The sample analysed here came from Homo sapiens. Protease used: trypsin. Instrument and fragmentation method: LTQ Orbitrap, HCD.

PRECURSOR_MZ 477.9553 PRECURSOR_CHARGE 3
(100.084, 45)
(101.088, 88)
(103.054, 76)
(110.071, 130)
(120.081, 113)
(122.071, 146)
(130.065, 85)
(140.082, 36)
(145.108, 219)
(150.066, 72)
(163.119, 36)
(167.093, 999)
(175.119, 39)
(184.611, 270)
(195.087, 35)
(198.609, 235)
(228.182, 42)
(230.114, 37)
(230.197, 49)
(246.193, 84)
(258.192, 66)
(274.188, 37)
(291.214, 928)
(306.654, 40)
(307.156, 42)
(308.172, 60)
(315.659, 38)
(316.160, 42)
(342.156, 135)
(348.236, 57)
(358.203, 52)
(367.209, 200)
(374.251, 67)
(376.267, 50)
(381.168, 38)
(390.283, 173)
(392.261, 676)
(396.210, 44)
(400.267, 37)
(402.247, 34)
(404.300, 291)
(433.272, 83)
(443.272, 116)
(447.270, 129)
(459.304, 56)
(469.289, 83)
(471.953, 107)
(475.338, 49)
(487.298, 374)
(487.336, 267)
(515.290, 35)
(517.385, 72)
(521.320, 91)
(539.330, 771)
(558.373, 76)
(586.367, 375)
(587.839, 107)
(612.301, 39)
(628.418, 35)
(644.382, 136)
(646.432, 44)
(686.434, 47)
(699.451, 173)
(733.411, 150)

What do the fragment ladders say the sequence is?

The precursor sits at m/z 477.9553 with charge 3+, so the neutral mass is 1430.844 Da.

From a start of water plus a proton (19.018), the y ions read from the C-terminal end:
y1 291.214: +272.196 = K(+144.10)
y2 392.261: +101.047 = T
y3 539.330: +147.069 = F
y4 733.411: +194.081 = H(+57.02)
From: last y ion; to: whole peptide (MH+); difference: 698.44 = a gap (residues unknown)

Here is the b series, read from the N-terminus and starting from a proton (1.007):
b1 258.192: +257.185 = L/I with the terminal +144.10
b3 487.298: +229.106 = a gap that could be Q + T
b4 586.367: +99.069 = V
b5 699.451: +113.084 = L/I

These singly charged ions give only part of the sequence: [iTRAQ4plex]-L[229.106 Da]VLH[Carbamidomethyl]FTK[iTRAQ4plex]. L is written for L/I.

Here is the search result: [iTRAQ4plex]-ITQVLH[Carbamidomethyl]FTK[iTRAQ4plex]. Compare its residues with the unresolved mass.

- TQ: calculated 229.106, observed 229.106
Total: 1430.849 Da calculated, 1430.844 Da from the precursor.

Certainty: fairly high
Identified fragments:
| m/z | ion |
|---|---|
| 291.214 | y1 |
| 539.330 | y3 |
| 392.261 | y2 |
| 586.367 | b4 |
| 487.298 | b3 |
| 145.108 | whole tag |
| 367.209 | y4^2 |
| 699.451 | b5 |
| 733.411 | y4 |
| 342.156 | int. H[Carbamidomethyl]F |
| 110.071 | imm H |
| 447.270 | b6^2 |
| 120.081 | imm F |
| 587.839 | y8^2 |
| 471.953 | prec-H2O^3 |
| 521.320 | y3-H2O |
| 469.289 | b3-H2O |
| 558.373 | a4 |
| 374.251 | y2-H2O |
| 258.192 | b1 |
| 308.172 | int. LH[Carbamidomethyl] |
| 459.304 | a3 |
| 358.203 | y4-H2O^2 |
| 230.197 | a1 |
| 274.188 | y1-NH3 |
| 230.114 | int. TQ |